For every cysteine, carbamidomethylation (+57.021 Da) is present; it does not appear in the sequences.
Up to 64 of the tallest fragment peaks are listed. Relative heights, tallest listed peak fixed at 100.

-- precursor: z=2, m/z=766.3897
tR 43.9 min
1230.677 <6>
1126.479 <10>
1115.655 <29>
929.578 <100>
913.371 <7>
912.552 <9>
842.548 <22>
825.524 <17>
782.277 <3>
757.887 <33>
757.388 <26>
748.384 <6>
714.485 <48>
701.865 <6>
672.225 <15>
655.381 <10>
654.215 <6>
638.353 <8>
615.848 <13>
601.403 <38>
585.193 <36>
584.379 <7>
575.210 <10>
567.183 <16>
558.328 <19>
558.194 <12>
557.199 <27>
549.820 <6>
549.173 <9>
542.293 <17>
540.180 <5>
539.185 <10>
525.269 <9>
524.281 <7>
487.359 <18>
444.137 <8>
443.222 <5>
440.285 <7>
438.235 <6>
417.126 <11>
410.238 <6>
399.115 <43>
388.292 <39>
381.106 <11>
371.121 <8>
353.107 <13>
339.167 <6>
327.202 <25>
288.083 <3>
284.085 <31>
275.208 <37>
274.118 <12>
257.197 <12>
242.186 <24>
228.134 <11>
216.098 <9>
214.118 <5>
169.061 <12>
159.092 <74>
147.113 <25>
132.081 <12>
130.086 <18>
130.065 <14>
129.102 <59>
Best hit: EGDDWSQLNVLKK
Confidence: confident
Share of listed intensity explained: 80%; Backbone bonds with an ion: 11 of 12; Protein match: Sodium channel modifier 1 (SCNM1, Q9BWG6); Protein positions: 6-18; Precursor neutral mass: 1530.765 Da; Stretches of unproven order: G2-D3
Marked peaks: 147.113 (y1), 275.208 (y2), 388.292 (y3), 487.359 (y4), 601.403 (y5), 714.485 (y6), 842.548 (y7), 929.578 (y8), 1115.655 (y9), 558.328 (y9(2+)), 1230.677 (y10), 615.848 (y10(2+)), 701.865 (y12(2+)), 417.126 (b4), 129.102 (y1-H2O), 130.086 (y1-NH3), 257.197 (y2-H2O), 584.379 (y5-NH3), 825.524 (y7-NH3), 912.552 (y8-NH3), 549.820 (y9-NH3(2+)), 169.061 (b2-H2O), 284.085 (b3-H2O), 399.115 (b4-H2O), 585.193 (b5-H2O), 672.225 (b6-H2O), 913.371 (b8-H2O), 1126.479 (b10-H2O), 757.388 (prec-H2O(2+)), 214.118 (int. NV), 216.098 (int. SQ), 228.134 (int. LN), 242.186 (int. LK), 274.118 (int. WS), 288.083 (int. GDD), 327.202 (int. LNV), 440.285 (int. LNVL), 443.222 (int. SQLN), 159.092 (Imm-W), 757.887 (prec-H2O(2+) iso1)

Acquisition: Derived from Homo sapiens. Protein cleavage by trypsin. The fragments were produced by HCD.